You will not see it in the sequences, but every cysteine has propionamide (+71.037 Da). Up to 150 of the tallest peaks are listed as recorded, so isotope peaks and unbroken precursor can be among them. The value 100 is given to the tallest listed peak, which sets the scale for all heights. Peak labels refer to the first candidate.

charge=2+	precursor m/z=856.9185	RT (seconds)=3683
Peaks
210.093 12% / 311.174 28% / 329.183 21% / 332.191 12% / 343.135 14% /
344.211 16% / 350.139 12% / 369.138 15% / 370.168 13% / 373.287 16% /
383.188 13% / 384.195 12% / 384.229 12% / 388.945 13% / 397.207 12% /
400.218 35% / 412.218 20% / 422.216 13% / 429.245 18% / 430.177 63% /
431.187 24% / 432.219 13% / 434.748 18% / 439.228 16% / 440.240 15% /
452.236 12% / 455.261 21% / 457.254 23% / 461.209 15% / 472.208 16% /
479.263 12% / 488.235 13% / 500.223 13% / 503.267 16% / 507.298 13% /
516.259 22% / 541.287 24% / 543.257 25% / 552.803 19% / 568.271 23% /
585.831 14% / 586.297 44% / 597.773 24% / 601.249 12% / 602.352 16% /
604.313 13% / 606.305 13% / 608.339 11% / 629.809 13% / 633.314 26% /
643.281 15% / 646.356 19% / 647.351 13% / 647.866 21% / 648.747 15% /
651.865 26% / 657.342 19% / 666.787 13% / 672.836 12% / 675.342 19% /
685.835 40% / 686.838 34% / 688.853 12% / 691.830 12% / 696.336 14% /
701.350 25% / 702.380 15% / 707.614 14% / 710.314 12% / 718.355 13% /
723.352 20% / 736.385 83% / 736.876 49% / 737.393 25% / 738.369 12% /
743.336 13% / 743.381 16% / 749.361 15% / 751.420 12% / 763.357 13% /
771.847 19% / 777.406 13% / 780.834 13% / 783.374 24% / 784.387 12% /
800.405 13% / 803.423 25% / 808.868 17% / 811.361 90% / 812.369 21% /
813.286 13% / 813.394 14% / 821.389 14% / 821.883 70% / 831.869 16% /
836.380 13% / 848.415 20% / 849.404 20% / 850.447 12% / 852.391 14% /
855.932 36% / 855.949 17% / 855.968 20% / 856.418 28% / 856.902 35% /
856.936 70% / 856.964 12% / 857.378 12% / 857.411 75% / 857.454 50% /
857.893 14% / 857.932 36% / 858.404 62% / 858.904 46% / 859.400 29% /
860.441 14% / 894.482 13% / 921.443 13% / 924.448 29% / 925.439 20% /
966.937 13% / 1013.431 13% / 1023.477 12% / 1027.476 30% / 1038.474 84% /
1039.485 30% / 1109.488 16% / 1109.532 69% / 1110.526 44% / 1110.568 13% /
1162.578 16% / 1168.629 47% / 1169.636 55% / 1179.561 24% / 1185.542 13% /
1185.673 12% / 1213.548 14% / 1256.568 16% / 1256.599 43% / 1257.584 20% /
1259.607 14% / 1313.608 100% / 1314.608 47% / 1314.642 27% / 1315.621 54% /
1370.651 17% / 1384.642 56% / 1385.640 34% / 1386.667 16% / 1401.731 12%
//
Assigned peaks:
m/z 311.174: b3-H2O
m/z 329.183: b3
m/z 383.188: b4-NH3
m/z 400.218: b4
m/z 439.228: y3
m/z 568.271: y4
m/z 586.297: b6-H2O
m/z 604.313: b6
m/z 647.351: a7
m/z 657.342: b7-H2O
m/z 675.342: b7
m/z 696.336: y5
m/z 749.361: y13 2+
m/z 811.361: y6
m/z 812.369: y6 isotope
m/z 848.415: parent-NH3 2+
m/z 924.448: y7
m/z 1038.474: y8
m/z 1039.485: y8 isotope
m/z 1109.532: y9
m/z 1256.599: y10
m/z 1257.584: b12-NH3
m/z 1313.608: y11
m/z 1314.608: y11 isotope
m/z 1315.621: y11 2nd isotope
m/z 1384.642: y12
m/z 1385.640: y12 isotope
Best match: NTLAGFANIDQETYR (99%)
Molecular formula: C74H113N21O26
Precursor mass error: +3.4 ppm
Intensity explained: 27%
Backbone bonds with an ion: 11 of 14
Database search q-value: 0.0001
Source protein: Protein-tyrosine kinase 2-beta (PTK2B, Q14289)
Protein's organism: Homo sapiens
Precursor neutral mass: 1711.822 Da
Peptide ends: one end was not made by the enzyme
Residues the ladder does not order: N1-T2, T13-R15

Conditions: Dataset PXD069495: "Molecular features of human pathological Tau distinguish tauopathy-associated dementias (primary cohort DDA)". Organism of origin: Homo sapiens. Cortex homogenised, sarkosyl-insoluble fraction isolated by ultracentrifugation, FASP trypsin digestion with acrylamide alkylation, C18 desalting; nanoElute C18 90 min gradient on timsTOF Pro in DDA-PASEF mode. Recorded for this sample: material: cerebral cortex; clinical group: Alzheimer disease; extract: sarkosyl-insoluble fraction. Proteolytic enzyme: trypsin. The mass spectrometer used for acquisition was timsTOF Pro.